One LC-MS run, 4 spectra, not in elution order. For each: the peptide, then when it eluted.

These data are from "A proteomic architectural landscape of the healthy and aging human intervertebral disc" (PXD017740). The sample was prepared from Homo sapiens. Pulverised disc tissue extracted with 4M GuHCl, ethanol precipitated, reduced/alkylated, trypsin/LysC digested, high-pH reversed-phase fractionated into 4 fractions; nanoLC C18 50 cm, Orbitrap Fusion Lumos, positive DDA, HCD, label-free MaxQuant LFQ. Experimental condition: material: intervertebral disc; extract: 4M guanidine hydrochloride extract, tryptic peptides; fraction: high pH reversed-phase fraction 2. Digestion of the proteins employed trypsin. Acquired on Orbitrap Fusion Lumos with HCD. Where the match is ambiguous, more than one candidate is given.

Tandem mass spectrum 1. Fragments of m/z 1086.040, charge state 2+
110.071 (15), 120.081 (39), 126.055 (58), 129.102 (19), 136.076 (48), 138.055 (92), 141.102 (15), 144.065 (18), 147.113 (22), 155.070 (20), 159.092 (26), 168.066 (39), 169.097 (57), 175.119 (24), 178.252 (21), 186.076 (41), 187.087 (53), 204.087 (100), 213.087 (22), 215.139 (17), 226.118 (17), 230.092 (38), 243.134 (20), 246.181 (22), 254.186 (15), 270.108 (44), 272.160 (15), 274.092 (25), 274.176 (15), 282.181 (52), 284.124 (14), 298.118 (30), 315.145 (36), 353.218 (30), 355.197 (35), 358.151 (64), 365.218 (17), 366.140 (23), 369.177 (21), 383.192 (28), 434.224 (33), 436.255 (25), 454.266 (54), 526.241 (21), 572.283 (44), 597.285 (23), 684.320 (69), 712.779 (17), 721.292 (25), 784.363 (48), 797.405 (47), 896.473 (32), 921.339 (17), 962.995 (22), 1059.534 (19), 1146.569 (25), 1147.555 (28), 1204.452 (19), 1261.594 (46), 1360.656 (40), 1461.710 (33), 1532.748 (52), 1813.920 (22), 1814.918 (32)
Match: [+43.0058]-WQPAIATVDSYVISYTGEK (prob. 90%)
Marked peaks:
110.071 15 n/a
120.081 39 n/a
126.055 58 n/a
129.102 19 y1-H2O
136.076 48 immonium Y
138.055 92 n/a
141.102 15 n/a
144.065 18 n/a
147.113 22 y1
155.070 20 n/a
159.092 26 immonium W
168.066 39 n/a
169.097 57 n/a
175.119 24 n/a
178.252 21 n/a
186.076 41 n/a
187.087 53 n/a
204.087 100 n/a
213.087 22 n/a
215.139 17 n/a
226.118 17 n/a
230.092 38 b1
243.134 20 n/a
246.181 22 n/a
254.186 15 n/a
270.108 44 n/a
272.160 15 internal-ATV
274.092 25 n/a
274.176 15 n/a
282.181 52 internal-PAI
284.124 14 n/a
298.118 30 n/a
315.145 36 n/a
353.218 30 internal-PAIA
355.197 35 n/a
358.151 64 b2
365.218 17 n/a
366.140 23 n/a
369.177 21 n/a
383.192 28 n/a
434.224 33 y4
436.255 25 n/a
454.266 54 internal-PAIAT
526.241 21 b4
572.283 44 n/a
597.285 23 y5
684.320 69 y6
712.779 17 n/a
721.292 25 n/a
784.363 48 n/a
797.405 47 y7
896.473 32 y8
921.339 17 n/a
962.995 22 n/a
1059.534 19 y9
1146.569 25 y10
1147.555 28 n/a
1204.452 19 n/a
1261.594 46 y11
1360.656 40 y12
1461.710 33 y13
1532.748 52 y14
1813.920 22 y17
1814.918 32 y17 M+1
Retention time: 155.8 min

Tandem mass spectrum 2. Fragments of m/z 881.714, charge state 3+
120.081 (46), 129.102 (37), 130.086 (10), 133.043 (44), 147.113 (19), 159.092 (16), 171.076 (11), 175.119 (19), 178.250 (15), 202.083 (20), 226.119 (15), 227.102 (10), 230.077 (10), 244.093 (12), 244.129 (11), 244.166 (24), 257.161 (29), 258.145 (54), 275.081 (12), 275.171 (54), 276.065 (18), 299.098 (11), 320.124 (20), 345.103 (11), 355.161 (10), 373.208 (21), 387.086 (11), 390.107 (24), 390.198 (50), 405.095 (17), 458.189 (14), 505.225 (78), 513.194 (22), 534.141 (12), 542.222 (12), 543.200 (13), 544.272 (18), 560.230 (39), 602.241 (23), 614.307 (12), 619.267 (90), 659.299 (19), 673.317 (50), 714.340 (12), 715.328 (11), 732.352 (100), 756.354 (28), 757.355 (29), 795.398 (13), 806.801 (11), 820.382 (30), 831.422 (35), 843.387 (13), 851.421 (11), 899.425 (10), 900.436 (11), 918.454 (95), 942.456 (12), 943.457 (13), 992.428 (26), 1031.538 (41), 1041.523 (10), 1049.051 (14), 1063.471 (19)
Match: NSDKDIFGDAC[+57.0215]DNC[+57.0215]LSVLNN[+0.9840]DQK (prob. 98%)
Marked peaks:
120.081 46 immonium F
129.102 37 y1-H2O
130.086 10 y1-NH3
133.043 44 immonium C(cam)
147.113 19 y1
159.092 16 n/a
171.076 11 n/a
175.119 19 n/a
178.250 15 n/a
202.083 20 b2
226.119 15 n/a
227.102 10 n/a
230.077 10 internal-DN
244.093 12 internal-DQ
244.129 11 internal-DK
244.166 24 n/a
257.161 29 y2-H2O
258.145 54 y2-NH3
275.081 12 internal-NC[+57.0215]
275.171 54 y2
276.065 18 internal-C[+57.0215]D
299.098 11 b3-H2O
320.124 20 internal-FGD
345.103 11 internal-NN[+0.9840]D
355.161 10 n/a
373.208 21 n/a
387.086 11 n/a
390.107 24 internal-C[+57.0215]DN
390.198 50 y3
405.095 17 n/a
458.189 14 internal-LNN[+0.9840]D
505.225 78 y4
513.194 22 n/a
534.141 12 n/a
542.222 12 b5-H2O
543.200 13 b5-NH3
544.272 18 n/a
560.230 39 b5
602.241 23 y5-NH3
614.307 12 n/a
619.267 90 y5
659.299 19 n/a
673.317 50 b6
714.340 12 y6-H2O
715.328 11 y6-NH3
732.352 100 y6
756.354 28 n/a
757.355 29 n/a
795.398 13 n/a
806.801 11 b14^2
820.382 30 b7
831.422 35 y7
843.387 13 n/a
851.421 11 n/a
899.425 10 n/a
900.436 11 y8-H2O
918.454 95 y8
942.456 12 n/a
943.457 13 n/a
992.428 26 b9
1031.538 41 y9
1041.523 10 n/a
1049.051 14 n/a
1063.471 19 b10
Retention time: 101.5 min

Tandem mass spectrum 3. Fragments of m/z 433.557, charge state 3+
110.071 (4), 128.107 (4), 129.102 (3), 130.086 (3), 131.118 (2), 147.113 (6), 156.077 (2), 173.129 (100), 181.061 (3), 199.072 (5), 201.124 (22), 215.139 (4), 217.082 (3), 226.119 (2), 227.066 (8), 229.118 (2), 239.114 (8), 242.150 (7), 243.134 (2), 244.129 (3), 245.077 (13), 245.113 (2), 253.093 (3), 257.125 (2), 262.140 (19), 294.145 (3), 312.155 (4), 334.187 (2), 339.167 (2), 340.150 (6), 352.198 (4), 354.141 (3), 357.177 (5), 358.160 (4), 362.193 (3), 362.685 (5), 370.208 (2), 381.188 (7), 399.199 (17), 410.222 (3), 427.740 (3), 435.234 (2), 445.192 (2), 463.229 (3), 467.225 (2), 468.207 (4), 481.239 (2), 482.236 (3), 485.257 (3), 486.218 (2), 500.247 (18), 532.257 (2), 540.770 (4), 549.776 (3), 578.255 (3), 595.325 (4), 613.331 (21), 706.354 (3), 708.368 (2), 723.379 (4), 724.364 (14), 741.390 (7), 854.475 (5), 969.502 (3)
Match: SLEDLQLTHN[+0.9840]K (prob. 99%)
Marked peaks:
110.071 4 immonium H
128.107 4 n/a
129.102 3 y1-H2O
130.086 3 y1-NH3
131.118 2 n/a
147.113 6 y1
156.077 2 n/a
173.129 100 a2
181.061 3 n/a
199.072 5 n/a
201.124 22 b2
215.139 4 internal-LT
217.082 3 internal-ED-CO
226.119 2 n/a
227.066 8 internal-ED-H2O
229.118 2 internal-DL
239.114 8 internal-TH
242.150 7 internal-LQ
243.134 2 internal-LE
244.129 3 y2-H2O
245.077 13 internal-ED
245.113 2 y2-NH3
253.093 3 internal-HN[+0.9840]
257.125 2 n/a
262.140 19 y2
294.145 3 n/a
312.155 4 b3-H2O
334.187 2 internal-LTH-H2O
339.167 2 n/a
340.150 6 internal-LED-H2O
352.198 4 internal-LTH
354.141 3 internal-THN[+0.9840]
357.177 5 internal-DLQ
358.160 4 internal-LED
362.193 3 y6-H2O^2
362.685 5 y6-NH3^2
370.208 2 n/a
381.188 7 y3-H2O
399.199 17 y3
410.222 3 n/a
427.740 3 y7^2
435.234 2 n/a
445.192 2 b4
463.229 3 n/a
467.225 2 internal-LTHN[+0.9840]
468.207 4 n/a
481.239 2 n/a
482.236 3 y4-H2O
485.257 3 y8^2
486.218 2 internal-EDLQ
500.247 18 y4
532.257 2 n/a
540.770 4 y9-H2O^2
549.776 3 y9^2
578.255 3 n/a
595.325 4 y5-H2O
613.331 21 y5
706.354 3 n/a
708.368 2 n/a
723.379 4 y6-H2O
724.364 14 y6-NH3
741.390 7 y6
854.475 5 y7
969.502 3 y8
Retention time: 55.6 min

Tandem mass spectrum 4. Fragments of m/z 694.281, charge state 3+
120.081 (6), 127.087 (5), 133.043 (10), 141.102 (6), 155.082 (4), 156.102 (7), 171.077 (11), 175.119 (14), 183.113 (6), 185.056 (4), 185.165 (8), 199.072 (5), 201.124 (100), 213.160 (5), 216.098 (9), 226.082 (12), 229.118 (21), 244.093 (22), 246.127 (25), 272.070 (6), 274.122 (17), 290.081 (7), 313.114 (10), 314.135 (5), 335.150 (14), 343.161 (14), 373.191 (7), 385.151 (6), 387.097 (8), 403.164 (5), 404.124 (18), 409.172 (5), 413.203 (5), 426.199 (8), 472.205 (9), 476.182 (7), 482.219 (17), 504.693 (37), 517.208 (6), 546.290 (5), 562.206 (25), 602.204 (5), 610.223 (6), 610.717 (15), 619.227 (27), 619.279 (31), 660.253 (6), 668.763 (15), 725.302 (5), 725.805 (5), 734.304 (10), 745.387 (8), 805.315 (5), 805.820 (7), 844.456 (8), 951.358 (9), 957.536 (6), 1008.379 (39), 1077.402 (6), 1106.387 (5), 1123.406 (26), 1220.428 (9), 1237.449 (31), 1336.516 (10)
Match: DINEC[+57.0215]LVNN[+0.9840]GGC[+57.0215]DHFC[+57.0215]R (prob. 99%)
Marked peaks:
120.081 6 immonium F
127.087 5 n/a
133.043 10 immonium C(cam)
141.102 6 n/a
155.082 4 n/a
156.102 7 n/a
171.077 11 n/a
175.119 14 y1
183.113 6 n/a
185.056 4 n/a
185.165 8 internal-LV-CO
199.072 5 n/a
201.124 100 a2
213.160 5 internal-LV
216.098 9 internal-NE-CO
226.082 12 internal-NE-H2O
229.118 21 b2
244.093 22 internal-NE
246.127 25 internal-C[+57.0215]L-CO
272.070 6 internal-EC[+57.0215]-H2O
274.122 17 internal-C[+57.0215]L
290.081 7 internal-EC[+57.0215]
313.114 10 n/a
314.135 5 n/a
335.150 14 y2
343.161 14 b3
373.191 7 internal-C[+57.0215]LV
385.151 6 n/a
387.097 8 n/a
403.164 5 internal-EC[+57.0215]L
404.124 18 internal-NEC[+57.0215]
409.172 5 n/a
413.203 5 n/a
426.199 8 n/a
472.205 9 b4
476.182 7 y7^2
482.219 17 y3
504.693 37 y8^2
517.208 6 internal-INEC[+57.0215]
546.290 5 n/a
562.206 25 y9^2
602.204 5 n/a
610.223 6 y10-H2O^2
610.717 15 y10-NH3^2
619.227 27 y10^2
619.279 31 y4
660.253 6 y11-NH3^2
668.763 15 y11^2
725.302 5 y12^2
725.805 5 y12^2 M+1
734.304 10 y5
745.387 8 n/a
805.315 5 y13^2
805.820 7 y13^2 M+1
844.456 8 n/a
951.358 9 y7
957.536 6 n/a
1008.379 39 y8
1077.402 6 n/a
1106.387 5 y9-NH3
1123.406 26 y9
1220.428 9 y10-NH3
1237.449 31 y10
1336.516 10 y11
Retention time: 70.9 min